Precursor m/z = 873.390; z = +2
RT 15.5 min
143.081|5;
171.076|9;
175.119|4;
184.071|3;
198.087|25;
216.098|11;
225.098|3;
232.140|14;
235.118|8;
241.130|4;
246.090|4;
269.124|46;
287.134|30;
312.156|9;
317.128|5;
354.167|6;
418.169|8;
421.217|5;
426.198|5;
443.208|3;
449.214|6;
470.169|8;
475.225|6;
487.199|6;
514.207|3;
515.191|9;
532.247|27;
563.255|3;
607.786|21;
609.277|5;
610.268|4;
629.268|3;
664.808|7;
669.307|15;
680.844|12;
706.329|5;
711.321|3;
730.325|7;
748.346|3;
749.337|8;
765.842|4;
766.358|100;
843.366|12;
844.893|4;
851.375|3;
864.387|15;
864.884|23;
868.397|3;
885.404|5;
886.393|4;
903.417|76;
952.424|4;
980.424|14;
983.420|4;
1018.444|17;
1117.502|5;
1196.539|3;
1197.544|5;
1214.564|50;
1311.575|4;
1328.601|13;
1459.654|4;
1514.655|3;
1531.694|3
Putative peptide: (+57.02)-GTAMNPVDHPHGGGEGR
Posterior probability: 0.60
Not ruled out: another sequence or form (prob. 0.40)
Measured neutral mass: 1744.765 Da
Marked peaks:
175.119: y1
198.087: b2-H2O
216.098: b2
232.140: y2
235.118: internal HP
246.090: internal MN
269.124: b3-H2O
287.134: b3
312.156: internal PVD
317.128: internal AMN
426.198: internal NPVD
443.208: y9-H2O++
449.214: internal PVDH
475.225: y5
514.207: b5-H2O
515.191: b5-NH3
532.247: y6
607.786: y12++
629.268: b6
664.808: y13++
669.307: y7
730.325: y14++
748.346: y8-H2O
749.337: y8-NH3
765.842: y15++
766.358: y8
843.366: b8
864.387: prec-H2O++
864.884: prec-NH3++
885.404: y9-H2O
886.393: y9-NH3
903.417: y9
952.424: a9
980.424: b9
1018.444: y10
1117.502: y11
1197.544: y12-NH3
1214.564: y12
1459.654: y14
1514.655: b15

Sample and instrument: The sample: method: data-dependent acquisition. Protease for the digest: trypsin. Acquired with HCD fragmentation.